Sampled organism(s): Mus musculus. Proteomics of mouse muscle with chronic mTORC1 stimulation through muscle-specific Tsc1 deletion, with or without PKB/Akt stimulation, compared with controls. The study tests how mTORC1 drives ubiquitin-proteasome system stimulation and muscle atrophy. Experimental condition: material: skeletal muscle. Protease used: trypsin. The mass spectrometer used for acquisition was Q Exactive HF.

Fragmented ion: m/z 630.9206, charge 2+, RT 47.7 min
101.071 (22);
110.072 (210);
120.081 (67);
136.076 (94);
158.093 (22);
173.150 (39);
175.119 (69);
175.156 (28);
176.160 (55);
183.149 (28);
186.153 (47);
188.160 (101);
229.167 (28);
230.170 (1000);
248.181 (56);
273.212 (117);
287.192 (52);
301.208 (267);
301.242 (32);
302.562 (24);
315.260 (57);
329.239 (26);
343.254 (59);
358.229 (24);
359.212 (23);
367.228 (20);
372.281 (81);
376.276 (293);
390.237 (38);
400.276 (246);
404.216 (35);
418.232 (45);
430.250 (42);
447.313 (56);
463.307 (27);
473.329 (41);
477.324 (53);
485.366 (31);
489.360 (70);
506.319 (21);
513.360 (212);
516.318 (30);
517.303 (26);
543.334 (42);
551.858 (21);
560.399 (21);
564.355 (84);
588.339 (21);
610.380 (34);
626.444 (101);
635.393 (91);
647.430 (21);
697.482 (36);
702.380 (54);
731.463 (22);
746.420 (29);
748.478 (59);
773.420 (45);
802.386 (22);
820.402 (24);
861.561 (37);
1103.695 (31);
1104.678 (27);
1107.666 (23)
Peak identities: y1 (376.276) | y2 (477.324) | y3 (564.355) | y4 (635.393) | y5 (748.478) | y6 (861.561) | b1 (301.208) | b2 (400.276) | b3 (513.360) | b4 (626.444) | b5 (697.482) | a1 (273.212) | a2 (372.281) | a3 (485.366) | whole tag (230.170)
Assignment: [TMT6plex]-AVLIASTK[TMT6plex]
Confidence in the match: secure
Formula: C52[13C]8H107N11[15N]2O15; Monoisotopic mass: 1259.8219 Da; Intensity explained: 57%; Bonds covered: 7 of 7; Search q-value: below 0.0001; Source protein: [F-actin]-monooxygenase MICAL3 (Mical3, Q8CJ19); Position in protein: 641-648; Precursor neutral mass: 1259.827 Da